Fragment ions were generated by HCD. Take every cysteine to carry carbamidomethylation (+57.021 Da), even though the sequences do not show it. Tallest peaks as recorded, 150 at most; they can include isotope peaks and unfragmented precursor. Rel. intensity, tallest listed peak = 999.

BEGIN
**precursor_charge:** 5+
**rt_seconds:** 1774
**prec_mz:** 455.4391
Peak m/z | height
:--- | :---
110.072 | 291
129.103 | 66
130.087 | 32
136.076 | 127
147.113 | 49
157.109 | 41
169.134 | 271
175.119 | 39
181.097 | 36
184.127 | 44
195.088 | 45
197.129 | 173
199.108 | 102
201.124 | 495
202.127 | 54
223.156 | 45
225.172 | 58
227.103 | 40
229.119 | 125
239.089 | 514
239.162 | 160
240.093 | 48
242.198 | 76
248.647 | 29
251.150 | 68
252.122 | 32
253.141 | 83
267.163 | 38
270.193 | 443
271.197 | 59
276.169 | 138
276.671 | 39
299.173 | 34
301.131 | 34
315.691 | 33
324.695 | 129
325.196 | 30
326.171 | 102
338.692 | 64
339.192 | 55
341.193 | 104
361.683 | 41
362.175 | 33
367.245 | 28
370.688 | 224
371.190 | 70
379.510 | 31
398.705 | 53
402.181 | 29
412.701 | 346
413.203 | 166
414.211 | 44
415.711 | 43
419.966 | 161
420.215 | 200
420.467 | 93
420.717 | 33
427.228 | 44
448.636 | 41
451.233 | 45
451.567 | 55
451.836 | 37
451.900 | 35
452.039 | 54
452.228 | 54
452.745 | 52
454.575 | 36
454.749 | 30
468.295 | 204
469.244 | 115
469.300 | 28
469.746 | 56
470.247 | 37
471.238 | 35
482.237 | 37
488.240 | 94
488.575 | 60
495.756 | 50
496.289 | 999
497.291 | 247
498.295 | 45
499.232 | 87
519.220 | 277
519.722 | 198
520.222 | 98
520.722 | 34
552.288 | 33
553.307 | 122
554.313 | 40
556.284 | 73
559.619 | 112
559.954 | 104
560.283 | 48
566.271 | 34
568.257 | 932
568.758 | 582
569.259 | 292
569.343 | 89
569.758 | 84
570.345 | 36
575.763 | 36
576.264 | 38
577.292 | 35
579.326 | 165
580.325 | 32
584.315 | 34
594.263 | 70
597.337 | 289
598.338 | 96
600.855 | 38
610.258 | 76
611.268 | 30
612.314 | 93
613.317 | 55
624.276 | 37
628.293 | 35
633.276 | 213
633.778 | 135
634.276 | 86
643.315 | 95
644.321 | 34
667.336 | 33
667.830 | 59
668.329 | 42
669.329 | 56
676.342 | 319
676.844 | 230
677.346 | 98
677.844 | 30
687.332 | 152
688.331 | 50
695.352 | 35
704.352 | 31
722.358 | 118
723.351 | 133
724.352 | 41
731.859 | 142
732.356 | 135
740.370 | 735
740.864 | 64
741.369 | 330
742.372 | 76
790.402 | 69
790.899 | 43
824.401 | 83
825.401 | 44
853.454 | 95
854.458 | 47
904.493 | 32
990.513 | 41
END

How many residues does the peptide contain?
Its length is 20 residues.

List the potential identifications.
RLPETPVEPTYHLPSSQGHK - high

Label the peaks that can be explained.
H immonium (110.072) | y1-H2O (129.103) | y1-NH3 (130.087) | Y immonium (136.076) | y1 (147.113) | int PV-CO (169.134) | b3-H2O++ (175.119) | int TP-H2O (181.097) | b3++ (184.127) | int GH (195.088) | int PV (197.129) | int TP (199.108) | int VE-CO (201.124) | int VE-CO iso1 (202.127) | int HL-CO (223.156) | int PE (227.103) | int VE (229.119) | a2 (242.198) | b4++ (248.647) | int HL (251.150) | b2 (270.193) | b2 iso1 (271.197) | b5++ (299.173) | int YH (301.131) | int PVE (326.171) | b6-H2O++ (338.692) | b6-H2O++ iso1 (339.192) | y3 (341.193) | y7-H2O++ (361.683) | y7-NH3++ (362.175) | b3 (367.245) | y7++ (370.688) | y7++ iso1 (371.190) | int TYH (402.181) | int YHL (414.211) | y8++ (427.228) | y12+++ (451.233) | y12+++ iso1 (451.567) | precursor-H2O^5 (451.836) | y12+++ iso2 (451.900) | precursor-NH3^5 (452.039) | y4-NH3 (452.228) | b8-H2O++ (452.745) | a4 (468.295) | a4 iso1 (469.300) | y9++ (495.756) | b4 (496.289) | b4 iso1 (497.291) | b4 iso2 (498.295) | int PTYH (499.232) | b10-NH3++ (552.288) | y5 (556.284) | y15+++ (559.619) | y15+++ iso1 (559.954) | y15+++ iso2 (560.283) | a5 (569.343) | a5 iso1 (570.345) | y10++ (577.292) | b5-H2O (579.326) | b5-H2O iso1 (580.325) | int PSSQGH (594.263) | b5 (597.337) | b5 iso1 (598.338) | int PTYHL (612.314) | int PTYHL iso1 (613.317) | y6 (643.315) | y6 iso1 (644.321) | y12-H2O++ (667.336) | y12-NH3++ (667.830) | y12-NH3++ iso1 (668.329) | y12++ (676.342) | y12++ iso1 (676.844) | y12++ iso2 (677.346) | y12++ iso3 (677.844) | int PVEPTY (687.332) | int PVEPTY iso1 (688.331) | y7-H2O (722.358) | y13-H2O++ (731.859) | y13-H2O++ iso1 (732.356) | y7 (740.370) | y7 iso1 (741.369) | y7 iso2 (742.372) | y14++ (790.402) | y14++ iso1 (790.899) | y8 (853.454) | y8 iso1 (854.458) | b8-H2O (904.493) | y9 (990.513)

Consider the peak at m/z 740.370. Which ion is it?
The peak at m/z 740.370 belongs to y7, i.e. the last 7 residues (PSSQGHK), charge 1+.